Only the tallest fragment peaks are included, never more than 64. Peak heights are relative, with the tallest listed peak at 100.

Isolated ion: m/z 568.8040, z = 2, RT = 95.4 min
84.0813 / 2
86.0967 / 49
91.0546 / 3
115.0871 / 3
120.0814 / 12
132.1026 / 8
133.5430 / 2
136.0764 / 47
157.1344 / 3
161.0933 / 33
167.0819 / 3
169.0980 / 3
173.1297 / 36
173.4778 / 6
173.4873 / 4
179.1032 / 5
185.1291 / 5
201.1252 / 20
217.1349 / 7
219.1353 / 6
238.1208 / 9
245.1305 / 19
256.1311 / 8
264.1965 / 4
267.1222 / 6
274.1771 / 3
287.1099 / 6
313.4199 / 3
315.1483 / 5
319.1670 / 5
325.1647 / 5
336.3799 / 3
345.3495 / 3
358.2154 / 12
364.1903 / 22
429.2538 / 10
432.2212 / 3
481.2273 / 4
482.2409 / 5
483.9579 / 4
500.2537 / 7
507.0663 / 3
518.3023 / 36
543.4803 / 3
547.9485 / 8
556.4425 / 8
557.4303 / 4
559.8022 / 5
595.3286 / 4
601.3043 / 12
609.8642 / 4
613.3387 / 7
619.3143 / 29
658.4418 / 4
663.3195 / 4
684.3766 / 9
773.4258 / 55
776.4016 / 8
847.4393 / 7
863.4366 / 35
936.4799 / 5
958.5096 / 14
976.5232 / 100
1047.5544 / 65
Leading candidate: SLYPSAPFLAA
Est. probability: 99%
Mass error: +1.8 ppm; Matched intensity: 80%; Protein's organism: Homo sapiens; Precursor neutral mass: 1135.593 Da; Stretches of unproven order: S1-L2, P4-A6, P7-F8
Peak annotations:
y2	161.0933
y3	274.1771
y5	518.3023
y8	773.4258
b2	201.1252
b3	364.1903
b6	619.3143
b8	863.4366
b9	976.5232
b10	1047.5544
b6-18	601.3043
b9-18	958.5096
a2	173.1297
parent-18^2	559.8022
internal LA-28	157.1344
internal AP	169.0980
internal LA	185.1291
internal PF-28	217.1349
internal PSA-18	238.1208
internal PF	245.1305
internal PSA	256.1311
internal PFL	358.2154
internal APFL	429.2538
internal PSAPF	500.2537
internal PSAPFL	613.3387
immonium L/I	86.0967
immonium F	120.0814
immonium Y	136.0764

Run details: Source species: Homo sapiens. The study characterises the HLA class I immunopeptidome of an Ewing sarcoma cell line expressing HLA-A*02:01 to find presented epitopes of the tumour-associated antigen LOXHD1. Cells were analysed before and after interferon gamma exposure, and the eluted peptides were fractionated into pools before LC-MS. Experimental condition: run type: fraction series; strain: SK-N-MC expressing HLA-A*02:01; material: cells; health: Ewing sarcoma; treatment: untreated; extract: HLA class I peptides (bb7.2 immunoprecipitation); fraction: 9. No protease digestion was performed before the peptides were measured. Acquired on Orbitrap Fusion.